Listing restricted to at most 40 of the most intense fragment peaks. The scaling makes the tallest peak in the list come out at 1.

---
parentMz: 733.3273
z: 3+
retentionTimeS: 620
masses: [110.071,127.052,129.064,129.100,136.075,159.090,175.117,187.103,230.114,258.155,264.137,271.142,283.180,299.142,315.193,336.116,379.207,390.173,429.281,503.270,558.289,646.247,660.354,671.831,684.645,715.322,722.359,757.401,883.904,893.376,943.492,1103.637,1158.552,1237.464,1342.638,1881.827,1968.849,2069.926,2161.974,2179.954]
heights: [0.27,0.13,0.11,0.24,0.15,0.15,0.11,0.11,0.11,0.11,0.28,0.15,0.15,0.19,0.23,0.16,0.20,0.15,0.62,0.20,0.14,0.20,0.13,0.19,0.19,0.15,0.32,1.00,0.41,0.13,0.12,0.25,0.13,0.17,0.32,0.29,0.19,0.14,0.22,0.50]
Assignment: GATSDYC(+57.02)TPSSQWPC(+57.02)APGKK
Chance of being right: 0.99
Intensity explained: 53% | Backbone bonds with an ion: 11 of 19 | Neutral mass: 2196.960 Da | Order taken from the database: G1-A2, Y6-C7, P9-S10, S11-Q12, C15-A16, P17-K20
Fragment annotation:
- b2, 129.064
- imm. Y, 136.075
- imm. W, 159.090
- b3, 230.114
- y7++, 379.207
- y4, 429.281
- y6, 660.354
- y12++, 671.831
- y13++, 722.359
- y7, 757.401
- y15++, 883.904
- y8, 943.492
- y10, 1158.552
- b12-H2O, 1237.464
- y12, 1342.638
- y16, 1881.827
- y17, 1968.849
- y18, 2069.926

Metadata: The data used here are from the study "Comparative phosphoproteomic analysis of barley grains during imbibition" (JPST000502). Conditions of this sample: organism: Hordeum vulgare; strain: Golden Promise; material: embryo; extract: phosphopeptide enrichment (HAMMOC, titania). Protein cleavage by trypsin. Recorded on TripleTOF 5600.